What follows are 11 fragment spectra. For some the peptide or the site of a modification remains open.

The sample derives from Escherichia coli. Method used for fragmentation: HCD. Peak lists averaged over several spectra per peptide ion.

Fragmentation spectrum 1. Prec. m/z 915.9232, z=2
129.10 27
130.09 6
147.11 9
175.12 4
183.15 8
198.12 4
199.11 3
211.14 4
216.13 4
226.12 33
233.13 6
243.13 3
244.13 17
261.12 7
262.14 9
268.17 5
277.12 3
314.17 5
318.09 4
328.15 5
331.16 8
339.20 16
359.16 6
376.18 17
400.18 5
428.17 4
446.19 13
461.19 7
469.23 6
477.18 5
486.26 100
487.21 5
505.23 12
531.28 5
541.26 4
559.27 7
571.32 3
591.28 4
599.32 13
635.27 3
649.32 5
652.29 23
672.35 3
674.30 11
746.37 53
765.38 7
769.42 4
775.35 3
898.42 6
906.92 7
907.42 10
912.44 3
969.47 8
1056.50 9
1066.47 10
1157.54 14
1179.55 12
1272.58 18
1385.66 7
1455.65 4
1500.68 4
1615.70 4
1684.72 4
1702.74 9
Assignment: KSDDIDTSGFIFENDK (confidence 99%)
PTMs: none
Chemical formula: C79H119N19O31
Bonds covered: 15 of 15
Matched peaks: 147.11 = y1, 262.14 = y2, 376.18 = y3, 505.23 = y4, 652.29 = y5, 765.38 = y6, 912.44 = y7, 969.47 = y8, 1056.50 = y9, 1157.54 = y10, 1272.58 = y11, 1385.66 = y12, 1500.68 = y13, 1615.70 = y14, 1702.74 = y15, 216.13 = b2, 331.16 = b3, 446.19 = b4, 559.27 = b5, 674.30 = b6, 775.35 = b7, 1066.47 = b10, 1179.55 = b11, 1455.65 = b13, 1684.72 = b15, 129.10 = y1-H2O, 130.09 = y1-NH3, 244.13 = y2-H2O, 359.16 = y3-NH3, 487.21 = y4-H2O, 635.27 = y5-NH3, 198.12 = b2-H2O, 199.11 = b2-NH3, 428.17 = b4-H2O, 541.26 = b5-H2O, 531.28 = a5, 906.92 = precursor-H2O^2, 907.42 = precursor-NH3^2, 277.12 = internal FE, 318.09 = internal SDD

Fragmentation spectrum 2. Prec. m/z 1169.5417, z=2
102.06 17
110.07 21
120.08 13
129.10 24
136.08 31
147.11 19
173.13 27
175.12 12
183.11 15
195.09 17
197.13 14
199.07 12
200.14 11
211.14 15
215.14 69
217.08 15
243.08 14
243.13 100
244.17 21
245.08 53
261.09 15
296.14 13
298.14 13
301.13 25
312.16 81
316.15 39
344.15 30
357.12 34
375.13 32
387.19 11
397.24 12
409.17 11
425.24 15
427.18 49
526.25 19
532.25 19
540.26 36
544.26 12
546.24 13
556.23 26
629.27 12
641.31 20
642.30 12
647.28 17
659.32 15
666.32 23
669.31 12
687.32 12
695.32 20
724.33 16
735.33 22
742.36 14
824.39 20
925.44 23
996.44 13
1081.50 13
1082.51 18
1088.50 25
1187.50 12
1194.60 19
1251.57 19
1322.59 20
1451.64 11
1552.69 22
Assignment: LESLDEVTEAYYTTGHYSIF (confidence 99%)
PTMs: none
Chemical formula: C107H152N22O37
Bonds covered: 10 of 19
Matched peaks: 666.32 = y5, 824.39 = y7, 925.44 = y8, 1088.50 = y9, 1251.57 = y10, 1322.59 = y11, 1451.64 = y12, 1552.69 = y13, 243.13 = b2, 687.32 = b6, 312.16 = b3-H2O, 425.24 = b4-H2O, 540.26 = b5-H2O, 669.31 = b6-H2O, 215.14 = a2, 659.32 = a6, 296.14 = internal TGH, 298.14 = internal SLD-H2O, 316.15 = internal SLD, 344.15 = internal DEV, 102.06 = immonium E, 110.07 = immonium H, 120.08 = immonium F, 136.08 = immonium Y

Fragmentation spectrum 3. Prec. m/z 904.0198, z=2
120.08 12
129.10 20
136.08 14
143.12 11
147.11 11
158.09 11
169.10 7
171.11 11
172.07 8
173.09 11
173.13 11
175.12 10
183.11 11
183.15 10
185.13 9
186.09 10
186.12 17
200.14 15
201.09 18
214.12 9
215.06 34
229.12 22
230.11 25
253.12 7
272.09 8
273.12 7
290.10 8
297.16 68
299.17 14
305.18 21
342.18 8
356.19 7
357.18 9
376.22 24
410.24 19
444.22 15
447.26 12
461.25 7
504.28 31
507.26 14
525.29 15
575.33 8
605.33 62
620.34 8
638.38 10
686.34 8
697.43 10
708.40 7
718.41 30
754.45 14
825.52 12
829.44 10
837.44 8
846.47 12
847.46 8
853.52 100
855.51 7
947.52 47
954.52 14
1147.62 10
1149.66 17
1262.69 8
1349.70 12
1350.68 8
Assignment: KVVADIAGVPAQINIAEV (confidence 60%)
Matched peaks: 954.52 = y9, 697.43 = b7, 754.45 = b8, 853.52 = b9, 1149.66 = b12, 575.33 = b12^2, 229.12 = y2-H2O, 825.52 = a9

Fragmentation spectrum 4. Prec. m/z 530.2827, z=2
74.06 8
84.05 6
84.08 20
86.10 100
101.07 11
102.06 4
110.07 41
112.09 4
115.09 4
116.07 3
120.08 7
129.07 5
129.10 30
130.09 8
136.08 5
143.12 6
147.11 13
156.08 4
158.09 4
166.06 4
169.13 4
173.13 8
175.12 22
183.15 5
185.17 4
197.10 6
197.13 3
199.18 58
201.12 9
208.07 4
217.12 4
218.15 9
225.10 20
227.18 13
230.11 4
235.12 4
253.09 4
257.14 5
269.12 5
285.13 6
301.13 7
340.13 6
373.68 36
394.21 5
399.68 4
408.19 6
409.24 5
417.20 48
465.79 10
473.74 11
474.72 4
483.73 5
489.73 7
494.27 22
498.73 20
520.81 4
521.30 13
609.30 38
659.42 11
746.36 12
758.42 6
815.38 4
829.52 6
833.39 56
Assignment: LISHDATFR (confidence 99%)
PTMs: none
Chemical formula: C47H74N14O14
Bonds covered: 6 of 8
Matched peaks: 175.12 = y1, 494.27 = y4, 609.30 = y5, 746.36 = y6, 373.68 = y6^2, 833.39 = y7, 417.20 = y7^2, 473.74 = y8^2, 227.18 = b2, 158.09 = y1-NH3, 815.38 = y7-H2O, 408.19 = y7-H2O^2, 199.18 = a2, 173.13 = internal IS-CO, 197.10 = internal SH-CO, 201.12 = internal IS, 225.10 = internal SH, 253.09 = internal HD, 340.13 = internal SHD, 74.06 = immonium T, 86.10 = immonium L/I, 110.07 = immonium H, 112.09 = immonium R-NH3, 120.08 = immonium F

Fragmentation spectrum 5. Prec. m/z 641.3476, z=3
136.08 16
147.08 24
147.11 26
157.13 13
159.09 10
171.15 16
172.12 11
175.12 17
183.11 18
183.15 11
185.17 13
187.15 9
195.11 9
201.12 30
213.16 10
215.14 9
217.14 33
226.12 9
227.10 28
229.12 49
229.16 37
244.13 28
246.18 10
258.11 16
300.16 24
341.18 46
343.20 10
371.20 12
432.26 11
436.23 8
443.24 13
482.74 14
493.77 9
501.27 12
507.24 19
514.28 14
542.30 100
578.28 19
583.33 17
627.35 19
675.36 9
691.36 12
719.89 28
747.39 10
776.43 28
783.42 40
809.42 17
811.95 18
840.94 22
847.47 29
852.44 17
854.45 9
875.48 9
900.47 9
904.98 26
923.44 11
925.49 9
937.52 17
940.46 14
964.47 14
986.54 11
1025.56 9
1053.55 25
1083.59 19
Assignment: LDAALGQHQIKWEWVK (confidence 99%)
PTMs: none
Chemical formula: C90H136N24O23
Bonds covered: 11 of 15
Matched peaks: 147.11 = y1, 246.18 = y2, 432.26 = y3, 747.39 = y5, 875.48 = y6, 627.35 = y9^2, 719.89 = y11^2, 776.43 = y12^2, 811.95 = y13^2, 847.47 = y14^2, 904.98 = y15^2, 229.12 = b2, 300.16 = b3, 371.20 = b4, 229.16 = y2-NH3, 201.12 = a2, 343.20 = a4, 258.11 = internal DAA, 436.23 = internal LGQH, 159.09 = immonium W

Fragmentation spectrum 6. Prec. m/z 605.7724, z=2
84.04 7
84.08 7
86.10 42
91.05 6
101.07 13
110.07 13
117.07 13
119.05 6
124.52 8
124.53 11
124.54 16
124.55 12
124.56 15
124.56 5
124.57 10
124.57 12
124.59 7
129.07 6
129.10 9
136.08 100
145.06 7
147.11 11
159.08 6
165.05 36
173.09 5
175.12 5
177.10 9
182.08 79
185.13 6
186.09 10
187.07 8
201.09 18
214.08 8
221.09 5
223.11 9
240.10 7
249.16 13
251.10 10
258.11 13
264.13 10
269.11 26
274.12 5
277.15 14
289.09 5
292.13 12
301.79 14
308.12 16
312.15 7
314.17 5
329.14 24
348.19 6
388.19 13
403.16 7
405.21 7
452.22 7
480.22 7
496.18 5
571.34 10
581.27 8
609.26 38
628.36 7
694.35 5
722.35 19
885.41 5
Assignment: LDNHEIYGSY (confidence 99%)
PTMs: none
Chemical formula: C54H75N13O19
Bonds covered: 6 of 9
Matched peaks: 182.08 = y1, 269.11 = y2, 480.22 = b4, 609.26 = b5, 722.35 = b6, 885.41 = b7, 251.10 = y2-H2O, 308.12 = y3-H2O, 452.22 = a4, 581.27 = a5, 694.35 = a6, 117.07 = internal GS-CO, 145.06 = internal GS, 221.09 = internal YG, 249.16 = internal IY-CO, 277.15 = internal IY, 496.18 = internal DNHE, 84.04 = immonium E-H2O, 86.10 = immonium L/I, 110.07 = immonium H, 136.08 = immonium Y

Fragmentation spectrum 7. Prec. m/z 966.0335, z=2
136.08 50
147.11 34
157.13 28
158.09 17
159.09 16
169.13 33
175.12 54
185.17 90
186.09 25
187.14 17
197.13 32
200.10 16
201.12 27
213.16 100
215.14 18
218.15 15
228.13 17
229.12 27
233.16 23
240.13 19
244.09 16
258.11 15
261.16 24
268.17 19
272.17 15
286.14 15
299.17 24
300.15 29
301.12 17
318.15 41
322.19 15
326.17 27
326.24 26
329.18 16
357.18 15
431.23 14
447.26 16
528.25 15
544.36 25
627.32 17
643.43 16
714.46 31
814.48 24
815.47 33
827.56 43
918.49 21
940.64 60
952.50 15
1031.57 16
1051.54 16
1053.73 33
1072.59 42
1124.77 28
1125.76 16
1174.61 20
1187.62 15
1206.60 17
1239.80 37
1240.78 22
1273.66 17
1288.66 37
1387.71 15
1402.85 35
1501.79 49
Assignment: LDNGEYDAIILAVAGLKR (confidence 99%)
PTMs: none
Chemical formula: C86H143N23O27
Bonds covered: 11 of 17
Matched peaks: 175.12 = y1, 544.36 = y5, 643.43 = y6, 714.46 = y7, 827.56 = y8, 940.64 = y9, 1053.73 = y10, 1124.77 = y11, 1239.80 = y12, 1402.85 = y13, 229.12 = b2, 1288.66 = b12, 1387.71 = b13, 158.09 = y1-NH3, 201.12 = a2, 228.13 = internal VAG, 299.17 = internal AVAG, 300.15 = internal DAI, 301.12 = internal NGE, 136.08 = immonium Y, 1125.76 = y11 iso1, 1240.78 = y12 iso1

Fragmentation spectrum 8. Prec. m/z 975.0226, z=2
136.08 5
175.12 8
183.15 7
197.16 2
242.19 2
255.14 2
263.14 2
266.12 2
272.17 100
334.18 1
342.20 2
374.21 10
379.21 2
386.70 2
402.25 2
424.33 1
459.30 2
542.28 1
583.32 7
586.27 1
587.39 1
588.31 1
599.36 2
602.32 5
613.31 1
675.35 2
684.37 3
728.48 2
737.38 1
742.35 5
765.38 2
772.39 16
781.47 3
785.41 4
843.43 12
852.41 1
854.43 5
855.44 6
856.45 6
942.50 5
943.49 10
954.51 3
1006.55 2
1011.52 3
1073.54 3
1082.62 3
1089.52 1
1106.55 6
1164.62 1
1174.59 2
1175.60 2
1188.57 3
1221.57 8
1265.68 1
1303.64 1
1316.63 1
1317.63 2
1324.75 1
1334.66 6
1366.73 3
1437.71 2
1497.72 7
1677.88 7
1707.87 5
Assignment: KLPIYLDYSATTPVDPR (confidence 99%)
PTMs: none
Chemical formula: C90H141N21O27
Bonds covered: 12 of 16
Matched peaks: 175.12 = y1, 272.17 = y2, 583.32 = y5, 684.37 = y6, 785.41 = y7, 856.45 = y8, 943.49 = y9, 1106.55 = y10, 1221.57 = y11, 1334.66 = y12, 1497.72 = y13, 1707.87 = y15, 854.43 = y15^2, 242.19 = b2, 728.48 = b6, 1006.55 = b8, 1164.62 = b10, 1265.68 = b11, 1366.73 = b12, 1677.88 = b15, 255.14 = y2-NH3, 1089.52 = y10-NH3, 1316.63 = y12-H2O, 1317.63 = y12-NH3, 675.35 = b12-NH3^2, 374.21 = internal PIY, 602.32 = internal PIYLD, 765.38 = internal PIYLDY, 136.08 = immonium Y

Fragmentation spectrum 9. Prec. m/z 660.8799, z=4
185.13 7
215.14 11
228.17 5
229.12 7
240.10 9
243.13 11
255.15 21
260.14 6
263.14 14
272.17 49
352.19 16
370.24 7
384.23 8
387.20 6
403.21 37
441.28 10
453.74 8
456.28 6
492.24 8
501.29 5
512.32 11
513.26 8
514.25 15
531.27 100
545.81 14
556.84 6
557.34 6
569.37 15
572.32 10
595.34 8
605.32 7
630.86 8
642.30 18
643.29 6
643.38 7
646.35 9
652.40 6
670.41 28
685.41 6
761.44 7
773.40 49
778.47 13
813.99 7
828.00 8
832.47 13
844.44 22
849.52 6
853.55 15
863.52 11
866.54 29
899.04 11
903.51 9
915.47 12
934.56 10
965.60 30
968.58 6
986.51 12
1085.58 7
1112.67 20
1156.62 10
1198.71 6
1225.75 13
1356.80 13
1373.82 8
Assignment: LDVKITPVVFIMKAVAAALEQMPR (confidence 99%)
PTMs: none
Chemical formula: C121H206N30O31S2
Bonds covered: 18 of 23
Matched peaks: 272.17 = y2, 403.21 = y3, 531.27 = y4, 773.40 = y6, 387.20 = y6^2, 844.44 = y7, 915.47 = y8, 986.51 = y9, 1085.58 = y10, 1156.62 = y11, 229.12 = b2, 456.28 = b4, 569.37 = b5, 670.41 = b6, 866.54 = b8, 965.60 = b9, 1112.67 = b10, 556.84 = b10^2, 1225.75 = b11, 1356.80 = b12, 778.47 = b14^2, 828.00 = b15^2, 863.52 = b16^2, 899.04 = b17^2, 934.56 = b18^2, 255.15 = y2-NH3, 513.26 = y4-H2O, 514.25 = y4-NH3, 642.30 = y5-H2O, 643.29 = y5-NH3, 652.40 = b6-H2O, 849.52 = b8-NH3, 185.13 = internal AL, 215.14 = internal IT, 228.17 = internal VK, 243.13 = internal LE, 260.14 = internal MK, 370.24 = internal KAVA, 557.34 = b10^2 iso1

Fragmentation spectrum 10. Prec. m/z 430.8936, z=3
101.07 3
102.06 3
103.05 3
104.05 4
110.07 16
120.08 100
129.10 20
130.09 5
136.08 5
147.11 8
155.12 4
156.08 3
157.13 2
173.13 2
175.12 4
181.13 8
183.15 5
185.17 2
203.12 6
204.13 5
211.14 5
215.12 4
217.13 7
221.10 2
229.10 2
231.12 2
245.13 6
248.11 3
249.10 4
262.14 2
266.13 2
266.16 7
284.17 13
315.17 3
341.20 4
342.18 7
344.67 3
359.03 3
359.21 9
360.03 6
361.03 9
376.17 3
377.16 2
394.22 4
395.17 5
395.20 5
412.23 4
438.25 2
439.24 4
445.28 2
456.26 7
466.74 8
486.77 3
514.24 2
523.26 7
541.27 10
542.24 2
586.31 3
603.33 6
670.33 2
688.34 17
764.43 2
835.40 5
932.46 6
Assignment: KVMPFFEQHK (confidence 99%)
PTMs: none
Chemical formula: C61H91N15O14S
Bonds covered: 7 of 9
Matched peaks: 147.11 = y1, 284.17 = y2, 412.23 = y3, 541.27 = y4, 688.34 = y5, 344.67 = y5^2, 835.40 = y6, 932.46 = y7, 466.74 = y7^2, 359.21 = b3, 456.26 = b4, 603.33 = b5, 129.10 = y1-H2O, 130.09 = y1-NH3, 266.16 = y2-H2O, 394.22 = y3-H2O, 395.20 = y3-NH3, 523.26 = y4-H2O, 262.14 = y4-H2O^2, 670.33 = y5-H2O, 211.14 = b2-NH3, 341.20 = b3-H2O, 342.18 = b3-NH3, 438.25 = b4-H2O, 439.24 = b4-NH3, 586.31 = b5-NH3, 203.12 = internal VM-CO, 217.13 = internal PF-CO, 229.10 = internal MP, 231.12 = internal VM, 245.13 = internal PF, 266.13 = internal QH, 376.17 = internal MPF, 377.16 = internal EQH-H2O, 395.17 = internal EQH, 542.24 = internal FEQH, 101.07 = immonium Q, 102.06 = immonium E, 104.05 = immonium M, 110.07 = immonium H, 120.08 = immonium F

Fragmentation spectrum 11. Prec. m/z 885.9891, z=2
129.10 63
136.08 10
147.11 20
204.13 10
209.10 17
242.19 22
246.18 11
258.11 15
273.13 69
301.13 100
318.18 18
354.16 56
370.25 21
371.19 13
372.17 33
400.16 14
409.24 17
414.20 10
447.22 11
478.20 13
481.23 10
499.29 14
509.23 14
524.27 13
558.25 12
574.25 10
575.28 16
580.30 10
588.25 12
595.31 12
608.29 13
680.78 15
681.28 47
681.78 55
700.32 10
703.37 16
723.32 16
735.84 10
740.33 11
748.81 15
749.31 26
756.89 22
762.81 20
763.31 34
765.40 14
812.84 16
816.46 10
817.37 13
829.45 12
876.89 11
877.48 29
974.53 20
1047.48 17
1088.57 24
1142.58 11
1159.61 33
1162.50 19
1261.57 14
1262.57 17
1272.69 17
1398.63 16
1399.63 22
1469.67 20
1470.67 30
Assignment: LKQELANGTLKQENGK (confidence 99%)
PTMs: none
Chemical formula: C75H131N23O26
Bonds covered: 14 of 15
Matched peaks: 147.11 = y1, 204.13 = y2, 318.18 = y3, 447.22 = y4, 575.28 = y5, 703.37 = y6, 816.46 = y7, 974.53 = y9, 1088.57 = y10, 1159.61 = y11, 1272.69 = y12, 765.40 = y14^2, 829.45 = y15^2, 242.19 = b2, 370.25 = b3, 499.29 = b4, 129.10 = y1-H2O, 558.25 = y5-NH3, 1142.58 = y11-NH3, 756.89 = y14-NH3^2, 877.48 = precursor-NH3^2, 371.19 = internal QEL